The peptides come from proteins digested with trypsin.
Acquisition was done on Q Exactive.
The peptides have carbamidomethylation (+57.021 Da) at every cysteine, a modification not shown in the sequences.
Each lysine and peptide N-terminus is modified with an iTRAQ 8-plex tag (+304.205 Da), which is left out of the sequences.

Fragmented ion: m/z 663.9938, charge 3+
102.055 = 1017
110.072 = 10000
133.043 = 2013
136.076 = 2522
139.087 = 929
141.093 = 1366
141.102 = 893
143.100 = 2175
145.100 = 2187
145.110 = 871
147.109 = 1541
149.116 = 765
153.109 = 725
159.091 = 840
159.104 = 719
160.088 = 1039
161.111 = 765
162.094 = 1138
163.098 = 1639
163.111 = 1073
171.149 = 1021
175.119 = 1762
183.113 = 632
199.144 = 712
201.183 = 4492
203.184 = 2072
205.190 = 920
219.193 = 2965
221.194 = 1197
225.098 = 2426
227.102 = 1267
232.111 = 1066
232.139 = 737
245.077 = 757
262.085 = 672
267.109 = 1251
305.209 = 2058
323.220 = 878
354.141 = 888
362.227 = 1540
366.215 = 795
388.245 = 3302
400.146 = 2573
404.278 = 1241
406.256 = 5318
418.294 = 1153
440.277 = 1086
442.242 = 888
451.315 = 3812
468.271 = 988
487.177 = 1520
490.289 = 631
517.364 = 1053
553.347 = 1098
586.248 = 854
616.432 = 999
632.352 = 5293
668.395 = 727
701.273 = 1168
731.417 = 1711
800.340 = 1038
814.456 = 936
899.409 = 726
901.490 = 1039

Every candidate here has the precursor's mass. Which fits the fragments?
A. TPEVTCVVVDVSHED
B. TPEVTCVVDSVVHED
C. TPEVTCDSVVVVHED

A
Count the b and y ions that match: 9 for A, 6 for B and 4 for C.

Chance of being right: 0.99
Fragment matches: y3 at 400.146; y4 at 487.177; y5 at 586.248; y6 at 701.273; y7 at 800.340; y8 at 899.409; b1 at 406.256; b3 at 632.352; b4 at 731.417; y2-H2O at 245.077; b5-H2O at 814.456; internal-SHE at 354.141; immonium E at 102.055; immonium H at 110.072; immonium C(cam) at 133.043